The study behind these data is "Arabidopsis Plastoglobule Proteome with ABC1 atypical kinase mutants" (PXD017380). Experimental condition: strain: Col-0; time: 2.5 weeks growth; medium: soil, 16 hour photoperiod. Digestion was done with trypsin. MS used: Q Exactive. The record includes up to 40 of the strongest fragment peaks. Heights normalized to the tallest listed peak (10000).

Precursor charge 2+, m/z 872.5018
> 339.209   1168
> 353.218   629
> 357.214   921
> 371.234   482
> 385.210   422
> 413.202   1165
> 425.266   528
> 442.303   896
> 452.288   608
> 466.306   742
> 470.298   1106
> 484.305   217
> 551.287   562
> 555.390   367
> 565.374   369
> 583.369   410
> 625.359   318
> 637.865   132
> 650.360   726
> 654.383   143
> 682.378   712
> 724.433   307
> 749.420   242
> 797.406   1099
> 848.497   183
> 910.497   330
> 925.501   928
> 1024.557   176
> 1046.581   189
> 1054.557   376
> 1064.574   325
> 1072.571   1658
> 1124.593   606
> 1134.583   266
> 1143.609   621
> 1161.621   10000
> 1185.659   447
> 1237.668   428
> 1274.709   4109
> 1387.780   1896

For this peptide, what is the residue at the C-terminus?
Residue: alanine (A).

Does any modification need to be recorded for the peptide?
No, there is none to report.

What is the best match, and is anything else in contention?
GVSLLLPTDVVVADKFA (confident)

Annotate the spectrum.
- 551.29: y5
- 650.36: y6
- 749.42: y7
- 848.50: y8
- 1064.57: y10
- 1161.62: y11
- 1274.71: y12
- 637.87: y12^2+
- 1387.78: y13
- 357.21: b4
- 470.30: b5
- 1143.61: y11-18
- 339.21: b4-18
- 452.29: b5-18
- 565.37: b6-18
- 442.30: a5
- 385.21: int VVAD

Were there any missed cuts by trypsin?
1 missed, following K15.

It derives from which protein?
Phosphoglycerate kinase 1, chloroplastic (PGK1, Q9LD57), residues 337 to 353.